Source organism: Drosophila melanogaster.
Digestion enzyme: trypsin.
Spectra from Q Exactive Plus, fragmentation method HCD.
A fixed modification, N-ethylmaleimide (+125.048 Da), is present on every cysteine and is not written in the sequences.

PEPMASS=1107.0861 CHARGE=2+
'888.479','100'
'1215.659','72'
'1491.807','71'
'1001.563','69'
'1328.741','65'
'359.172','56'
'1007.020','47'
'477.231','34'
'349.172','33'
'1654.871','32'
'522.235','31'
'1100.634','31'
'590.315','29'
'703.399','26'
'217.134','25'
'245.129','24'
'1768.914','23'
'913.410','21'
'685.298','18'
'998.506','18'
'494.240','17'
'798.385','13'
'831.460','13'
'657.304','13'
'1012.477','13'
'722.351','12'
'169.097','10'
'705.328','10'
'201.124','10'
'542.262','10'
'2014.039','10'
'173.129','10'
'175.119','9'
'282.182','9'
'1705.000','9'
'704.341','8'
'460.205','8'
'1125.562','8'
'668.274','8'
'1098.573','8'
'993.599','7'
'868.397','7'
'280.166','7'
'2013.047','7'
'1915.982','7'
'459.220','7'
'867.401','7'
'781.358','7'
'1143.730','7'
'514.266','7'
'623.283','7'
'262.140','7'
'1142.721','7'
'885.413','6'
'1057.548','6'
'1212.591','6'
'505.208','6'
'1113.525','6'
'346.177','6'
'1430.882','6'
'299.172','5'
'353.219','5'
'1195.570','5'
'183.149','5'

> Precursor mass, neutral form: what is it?
The value is 2212.158 Da, the product of (m/z − 1.00728) and 2.

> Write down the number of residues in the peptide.
Its length is 19 residues.

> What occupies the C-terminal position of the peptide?
K, that is, lysine.

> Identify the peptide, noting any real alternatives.
VTPFNYYLDVLGQLLQSDK
Conf.: good

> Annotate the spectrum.
m/z 173.129: a2
m/z 201.124: b2
m/z 217.134: int. PF-CO
m/z 245.129: int. PF
m/z 262.140: y2
m/z 280.166: b3-H2O
m/z 299.172: int. LGQ
m/z 346.177: int. TPF
m/z 349.172: y3
m/z 359.172: int. PFN
m/z 459.220: y4-H2O
m/z 460.205: y4-NH3
m/z 477.231: y4
m/z 522.235: int. PFNY
m/z 542.262: b5-NH3
m/z 590.315: y5
m/z 685.298: int. PFNYY
m/z 703.399: y6
m/z 704.341: b6-H2O
m/z 705.328: b6-NH3
m/z 722.351: b6
m/z 798.385: int. PFNYYL
m/z 831.460: y7
m/z 867.401: b7-H2O
m/z 868.397: b7-NH3
m/z 885.413: b7
m/z 888.479: y8
m/z 998.506: b8
m/z 1001.563: y9
m/z 1007.020: y17^2+
m/z 1057.548: y18^2+
m/z 1098.573: precursor-NH3^2+
m/z 1100.634: y10
m/z 1113.525: b9
m/z 1195.570: b10-NH3
m/z 1212.591: b10
m/z 1215.659: y11
m/z 1328.741: y12
m/z 1491.807: y13
m/z 1654.871: y14
m/z 1768.914: y15
m/z 1915.982: y16
m/z 2013.047: y17
m/z 2014.039: y17 isotope